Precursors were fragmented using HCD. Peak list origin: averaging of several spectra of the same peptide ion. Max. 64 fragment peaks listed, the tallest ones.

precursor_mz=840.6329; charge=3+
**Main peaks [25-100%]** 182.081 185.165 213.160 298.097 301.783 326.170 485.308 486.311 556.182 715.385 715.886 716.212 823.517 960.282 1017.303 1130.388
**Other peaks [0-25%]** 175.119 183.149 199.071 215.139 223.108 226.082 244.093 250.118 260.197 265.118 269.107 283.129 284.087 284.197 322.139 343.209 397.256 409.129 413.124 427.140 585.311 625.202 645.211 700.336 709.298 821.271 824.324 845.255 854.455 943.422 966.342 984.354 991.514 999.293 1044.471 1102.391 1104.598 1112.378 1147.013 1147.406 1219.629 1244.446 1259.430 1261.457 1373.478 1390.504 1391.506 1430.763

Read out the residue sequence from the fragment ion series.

Precursor (3+) at m/z 840.6329: neutral mass 2518.877 Da.

We read the y series from the C-terminus, starting from water plus a proton (19.018):
y1 182.081: +163.063 = Y
y2 283.129: +101.048 = T
y 709.298: +426.169 = a gap that this step does not resolve
y 824.324: +115.026 = D
y 984.354: +160.030 = a gap that fits C + G (order open)
y 1261.457: +277.103 = a gap that fits N + Y (order open)
y 1390.504: +129.047 = E
The whole peptide (MH+) lies 1129.38 above the last y ion, matching a gap that this step does not resolve

Series: b; read from: N-terminus; start: a proton (1.007):
b 298.097: +297.090 = a gap that this step does not resolve
b 427.140: +129.043 = E
b 556.182: +129.042 = E
b 716.212: +160.030 = a gap that fits C + G (order open)
b 845.255: +129.043 = E
b 960.282: +115.027 = D
b 1017.303: +57.021 = G
b 1130.388: +113.085 = L/I
b 1259.430: +129.042 = E
b 1373.478: +114.048 = N

Between the cleavages of b 1373.478 and y 984.354, by the precursor mass: 163.06 = Y

Together the steps give [297.090 Da]EE[160.030 Da]EDGLENY[160.030 Da]D[426.169 Da]TY, with each open stretch written as its mass. I and L are not distinguished.

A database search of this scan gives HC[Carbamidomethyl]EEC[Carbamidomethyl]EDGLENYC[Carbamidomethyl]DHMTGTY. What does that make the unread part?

297.090: HC[Carbamidomethyl], 297.090 by calculation
160.030: C[Carbamidomethyl], 160.031 by calculation
160.030: C[Carbamidomethyl], 160.031 by calculation
426.169: HMTG, 426.169 by calculation
Whole peptide: calculated 2518.877 Da, measured 2518.877.

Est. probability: 99%
Annotation: 182.081 y1, 226.082 internal EN-H2O, 244.093 internal EN, 265.118 y2-H2O, 269.107 internal HM, 283.129 y2, 298.097 b2, 322.139 y3-H2O, 409.129 b3-H2O, 413.124 internal C[Carbamidomethyl]DH, 427.140 b3, 556.182 b4, 709.298 y6, 716.212 b5, 824.324 y7, 845.255 b6, 960.282 b7, 966.342 y8-H2O, 984.354 y8, 999.293 b8-H2O, 1017.303 b8, 1102.391 a9, 1112.378 b9-H2O, 1130.388 b9, 1259.430 b10, 1261.457 y10, 1373.478 b11, 1390.504 y11, 1391.506 y11+i